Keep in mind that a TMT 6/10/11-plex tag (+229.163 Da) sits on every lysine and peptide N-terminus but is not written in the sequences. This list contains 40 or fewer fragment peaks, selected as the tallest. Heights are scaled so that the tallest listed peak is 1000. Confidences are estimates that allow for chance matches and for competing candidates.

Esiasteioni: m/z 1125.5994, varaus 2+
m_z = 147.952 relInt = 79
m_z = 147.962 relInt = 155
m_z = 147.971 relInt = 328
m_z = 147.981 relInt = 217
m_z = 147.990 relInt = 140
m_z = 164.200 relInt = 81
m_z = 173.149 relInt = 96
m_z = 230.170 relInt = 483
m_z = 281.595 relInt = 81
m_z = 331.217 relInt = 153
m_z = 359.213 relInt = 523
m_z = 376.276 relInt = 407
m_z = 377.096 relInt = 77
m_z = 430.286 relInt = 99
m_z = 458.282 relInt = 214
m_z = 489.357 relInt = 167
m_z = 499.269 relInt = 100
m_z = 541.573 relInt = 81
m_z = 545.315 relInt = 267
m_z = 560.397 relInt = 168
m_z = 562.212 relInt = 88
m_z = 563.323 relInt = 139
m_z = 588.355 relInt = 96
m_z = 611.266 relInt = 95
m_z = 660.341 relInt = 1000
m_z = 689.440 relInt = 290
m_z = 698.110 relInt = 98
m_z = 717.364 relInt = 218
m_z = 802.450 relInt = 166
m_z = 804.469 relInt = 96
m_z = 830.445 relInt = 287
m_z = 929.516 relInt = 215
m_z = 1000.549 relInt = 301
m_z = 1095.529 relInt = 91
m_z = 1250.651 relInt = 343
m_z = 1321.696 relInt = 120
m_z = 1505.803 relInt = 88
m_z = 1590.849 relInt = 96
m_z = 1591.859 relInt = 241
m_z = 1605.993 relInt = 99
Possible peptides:
1. EVSDGIVAPGYEDEALK, probability 0.99
PTMs: only the fixed ones
Calculated monoisotopic mass: 2249.1833 Da
Error: +0.4 ppm
Explained intensity: 71%
Backbone bonds with an ion: 13 of 16
Order not shown by the fragments: P9-E12
Peak annotations: 376.276 (y1), 489.357 (y2), 560.397 (y3), 689.440 (y4), 804.469 (y5), 1250.651 (y9), 1321.696 (y10), 1590.849 (y13), 359.213 (b1), 458.282 (b2), 545.315 (b3), 660.341 (b4), 717.364 (b5), 830.445 (b6), 929.516 (b7), 1000.549 (b8), 331.217 (a1), 430.286 (a2), 802.450 (a6), 562.212 (PGYED internal), 230.170 (whole tag)

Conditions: The biological material was derived from Canis lupus familiaris. Recorded for this sample: strain: MDCK-II. Proteins were digested with trypsin. Spectrometer: Orbitrap Fusion Lumos.